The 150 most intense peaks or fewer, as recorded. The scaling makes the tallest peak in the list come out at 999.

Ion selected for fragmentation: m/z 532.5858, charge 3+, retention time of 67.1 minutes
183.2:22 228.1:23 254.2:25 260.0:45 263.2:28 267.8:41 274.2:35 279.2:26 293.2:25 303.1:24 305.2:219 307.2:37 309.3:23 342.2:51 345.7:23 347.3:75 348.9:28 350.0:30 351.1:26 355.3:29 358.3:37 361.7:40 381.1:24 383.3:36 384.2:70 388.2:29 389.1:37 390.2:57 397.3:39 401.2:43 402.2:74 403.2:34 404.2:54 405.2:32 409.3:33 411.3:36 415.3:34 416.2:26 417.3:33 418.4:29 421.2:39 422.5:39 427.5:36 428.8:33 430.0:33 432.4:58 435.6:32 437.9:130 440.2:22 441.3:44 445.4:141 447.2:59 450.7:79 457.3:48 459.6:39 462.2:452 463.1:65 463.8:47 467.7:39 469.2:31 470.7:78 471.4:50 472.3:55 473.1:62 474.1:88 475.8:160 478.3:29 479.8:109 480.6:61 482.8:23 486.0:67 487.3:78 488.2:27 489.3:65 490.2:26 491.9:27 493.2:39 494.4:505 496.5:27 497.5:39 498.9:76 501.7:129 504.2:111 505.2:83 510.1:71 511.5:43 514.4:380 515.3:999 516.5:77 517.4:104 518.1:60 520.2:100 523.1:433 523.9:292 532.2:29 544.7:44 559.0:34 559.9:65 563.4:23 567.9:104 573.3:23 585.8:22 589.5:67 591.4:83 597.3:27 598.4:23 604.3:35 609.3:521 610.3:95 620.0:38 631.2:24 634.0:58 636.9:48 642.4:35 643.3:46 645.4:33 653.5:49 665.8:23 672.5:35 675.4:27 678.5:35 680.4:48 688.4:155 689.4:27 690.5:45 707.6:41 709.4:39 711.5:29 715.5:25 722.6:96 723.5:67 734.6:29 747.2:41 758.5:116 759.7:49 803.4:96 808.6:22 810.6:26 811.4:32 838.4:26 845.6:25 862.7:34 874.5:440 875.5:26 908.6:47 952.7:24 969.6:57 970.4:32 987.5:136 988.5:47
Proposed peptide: M(ox)LQEAVDALFDN(deam)GR
Probability: 95%
Other possibilities: none
Modifications: oxidation on M1 and deamidation on N12
Chemical formula: C67H106N18O25S
Error: +3.7 ppm
Neutral mass: 1594.736 Da
Stretches of unproven order: M1-A5, N12-R14
Explained peaks: [(347.3, "y3"), (462.2, "y4"), (609.3, "y5"), (305.2, "y5^2"), (504.2, "y9^2"), (688.4, "b6"), (803.4, "b7"), (874.5, "b8"), (437.9, "b8^2"), (987.5, "b9"), (494.4, "b9^2"), (567.9, "b10^2"), (591.4, "y5-H2O"), (463.1, "y4 M+1"), (610.3, "y5 M+1"), (689.4, "b6 M+1"), (875.5, "b8 M+1"), (988.5, "b9 M+1")]

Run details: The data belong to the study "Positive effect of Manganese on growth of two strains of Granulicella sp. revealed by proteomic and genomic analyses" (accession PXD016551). Biological source: Granulicella sp. Conditions of this sample: strain: WH15; genome: CP042596; material: cells (cytosolic protein extract); time: day 4 of growth; medium: PSYL5 medium. The digestion used trypsin. Acquired on LTQ Orbitrap Velos with CID. Low-resolution MS/MS; allow 0.5 m/z on fragment masses.